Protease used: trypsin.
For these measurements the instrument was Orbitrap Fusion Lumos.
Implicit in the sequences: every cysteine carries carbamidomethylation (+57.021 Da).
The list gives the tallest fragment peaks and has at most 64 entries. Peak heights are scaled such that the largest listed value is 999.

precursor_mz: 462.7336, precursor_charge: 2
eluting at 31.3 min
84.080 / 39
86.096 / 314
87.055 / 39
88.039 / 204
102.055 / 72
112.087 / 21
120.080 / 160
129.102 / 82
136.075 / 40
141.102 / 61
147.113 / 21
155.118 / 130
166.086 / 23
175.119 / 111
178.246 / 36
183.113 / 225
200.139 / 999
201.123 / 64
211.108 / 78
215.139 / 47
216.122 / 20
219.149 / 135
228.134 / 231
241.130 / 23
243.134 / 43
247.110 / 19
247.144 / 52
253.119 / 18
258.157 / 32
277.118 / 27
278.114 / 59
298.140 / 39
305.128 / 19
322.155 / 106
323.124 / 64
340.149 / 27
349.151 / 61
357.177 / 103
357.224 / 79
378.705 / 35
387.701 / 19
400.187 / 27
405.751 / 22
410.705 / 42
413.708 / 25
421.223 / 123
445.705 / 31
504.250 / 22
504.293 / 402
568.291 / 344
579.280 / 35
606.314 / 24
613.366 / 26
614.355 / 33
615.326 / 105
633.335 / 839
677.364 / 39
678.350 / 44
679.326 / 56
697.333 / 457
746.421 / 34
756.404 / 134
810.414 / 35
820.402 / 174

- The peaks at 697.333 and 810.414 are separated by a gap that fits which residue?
  The match is leucine or isoleucine (L/I): gap 113.081, residue mass 113.084.

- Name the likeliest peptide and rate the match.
  NLEFVM[Oxidation]R
Conf.: 99%

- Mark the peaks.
  y1 +R = 175.119 | y2 +M[Oxidation] = 322.155 | y3 +V = 421.223 | y4 +F = 568.291 | y5 +E = 697.333 | y6 +L = 810.414 | b2 +NL = 228.134 | b3 +E = 357.177 | b4 +F = 504.250 | y2-CH4SO = 258.157 | y2-NH3 = 305.128 | y3-CH4SO = 357.224 | y4-CH4SO = 504.293 | y5-CH4SO = 633.335 | y5-H2O = 679.326 | y6-CH4SO = 746.421 | b2-NH3 = 211.108 | b3-NH3 = 340.149 | a1 = 87.055 | a2 = 200.139 | int(LE-CO) = 215.139 | int(FV-CO) = 219.149 | int(LE) = 243.134 | int(VM[Oxidation]) = 247.110 | int(FV) = 247.144 | int(EF) = 277.118 | imm. L/I = 86.096 | imm. E = 102.055 | imm. R-NH3 = 112.087 | imm. F = 120.080

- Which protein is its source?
  Phosphonate ABC transporter ATP-binding protein (CLI71_02560, A0A2A6EJM5), residues 102 to 108 (other genes whose proteins hold it: 4).

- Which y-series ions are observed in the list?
  y1, y2, y3, y4, y5 and y6.